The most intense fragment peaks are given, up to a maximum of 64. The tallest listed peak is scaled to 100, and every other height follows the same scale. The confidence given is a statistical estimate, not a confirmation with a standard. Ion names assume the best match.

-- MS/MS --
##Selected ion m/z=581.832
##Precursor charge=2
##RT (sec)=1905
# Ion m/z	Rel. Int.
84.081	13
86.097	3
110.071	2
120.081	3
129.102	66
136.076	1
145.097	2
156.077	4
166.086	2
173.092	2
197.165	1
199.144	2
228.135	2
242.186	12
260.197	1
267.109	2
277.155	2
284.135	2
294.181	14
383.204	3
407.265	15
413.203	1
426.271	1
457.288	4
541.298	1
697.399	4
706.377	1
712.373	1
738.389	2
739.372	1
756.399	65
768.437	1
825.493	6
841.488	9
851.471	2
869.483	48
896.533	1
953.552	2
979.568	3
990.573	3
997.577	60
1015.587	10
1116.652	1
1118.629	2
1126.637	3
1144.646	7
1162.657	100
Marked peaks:
1162.657 parent
756.399 b7
997.577 b9
869.483 b8
407.265 y3
294.181 y2
84.081 Imm-K-NH3
242.186 internal-IK
841.488 a8
457.288 b4
990.573 y8
86.097 Imm-L/I
120.081 Imm-F
979.568 b9-H2O
145.097 a2
173.092 b2
166.086 y1
277.155 y2-NH3
851.471 b8-H2O
738.389 b7-H2O
706.377 y6
541.298 internal-PSDIK
413.203 internal-PSDI
739.372 b7-NH3
Suggested sequence: TAKRPSDIKF (prob. 0.99)
Modifications: none
Molecular formula: C52H87N15O15
Explained intensity: 74%
Backbone bonds with an ion: 5 of 9
Protein: Phenylalanine--tRNA ligase beta subunit (FARSB, Q9NSD9)
Protein positions: 174-183
Order not shown by the fragments: T1-A2, K3-R4, P5-D7

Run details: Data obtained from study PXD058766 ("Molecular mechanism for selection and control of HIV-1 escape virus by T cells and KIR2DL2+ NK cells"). The study's record names Homo sapiens and Human immunodeficiency virus 1. There was no protease digestion in this experiment. Acquisition was done on Q Exactive HF.